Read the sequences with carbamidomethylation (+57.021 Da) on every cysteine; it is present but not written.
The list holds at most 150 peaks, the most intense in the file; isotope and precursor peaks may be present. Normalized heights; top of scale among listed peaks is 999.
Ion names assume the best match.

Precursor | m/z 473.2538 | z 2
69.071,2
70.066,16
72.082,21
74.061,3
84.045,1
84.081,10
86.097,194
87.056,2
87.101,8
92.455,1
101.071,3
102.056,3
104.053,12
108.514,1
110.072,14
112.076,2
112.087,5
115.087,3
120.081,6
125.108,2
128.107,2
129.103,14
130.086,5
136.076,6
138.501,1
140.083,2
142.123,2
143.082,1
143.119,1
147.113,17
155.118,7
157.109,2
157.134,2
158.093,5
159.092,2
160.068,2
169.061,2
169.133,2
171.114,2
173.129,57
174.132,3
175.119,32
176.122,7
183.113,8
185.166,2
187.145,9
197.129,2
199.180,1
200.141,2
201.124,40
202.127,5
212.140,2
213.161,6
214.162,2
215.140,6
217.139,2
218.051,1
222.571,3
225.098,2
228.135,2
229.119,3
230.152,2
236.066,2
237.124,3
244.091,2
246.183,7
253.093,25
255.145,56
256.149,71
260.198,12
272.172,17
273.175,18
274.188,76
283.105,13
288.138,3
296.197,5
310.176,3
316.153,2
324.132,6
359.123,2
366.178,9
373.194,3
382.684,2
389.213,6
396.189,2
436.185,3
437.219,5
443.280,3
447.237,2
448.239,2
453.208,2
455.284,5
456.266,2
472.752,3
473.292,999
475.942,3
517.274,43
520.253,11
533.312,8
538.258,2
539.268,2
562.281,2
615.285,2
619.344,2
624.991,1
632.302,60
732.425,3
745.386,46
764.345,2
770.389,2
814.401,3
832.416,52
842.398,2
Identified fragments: 86.097 [imm. L/I], 274.188 [y2], 632.302 [y5], 173.129 [a2], 832.416 [y7], 745.386 [y6], 517.274 [y4], 201.124 [b2], 175.119 [y1], 72.082 [imm. V], 87.101 [imm. L/I isotope], 183.113 [b2-H2O], 176.122 [y1 isotope], 389.213 [y3], 158.093 [y1-NH3], 112.087 [imm. R-NH3], 202.127 [b2 isotope], 296.197 [b3-H2O], 229.119 [int LD], 101.071 [imm. Q], 373.194 [y6++], 814.401 [y7-H2O], 174.132 [a2 isotope], 316.153 [int SLD], 244.091 [int DQ], 359.123 [int DQD], 157.109 [y1-H2O], 84.045 [imm. Q-NH3]
Candidate sequences:
- LSLDQDVR (confidence 99%)
PTMs: none | Monoisotopic mass: 944.4927 Da | Intensity explained: 32% | Cleavages seen: 7 of 7 | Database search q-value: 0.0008 | Residues the ladder does not order: none

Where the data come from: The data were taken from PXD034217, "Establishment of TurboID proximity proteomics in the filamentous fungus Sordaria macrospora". Species: Sordaria macrospora. Conditions of this sample: material: mycelium; medium: Sordaria Westergaard's medium with 50 nM biotin and 40 mg/L arginine; time: 4 days growth; treatment: biotin boost 10 µM, 30 min; extract: biotin affinity purification (Strep-Tactin). The protease here was trypsin. The mass spectrometer used for acquisition was Q Exactive HF. Fragment peaks have been charge-reduced to 1+ wherever their charge could be determined.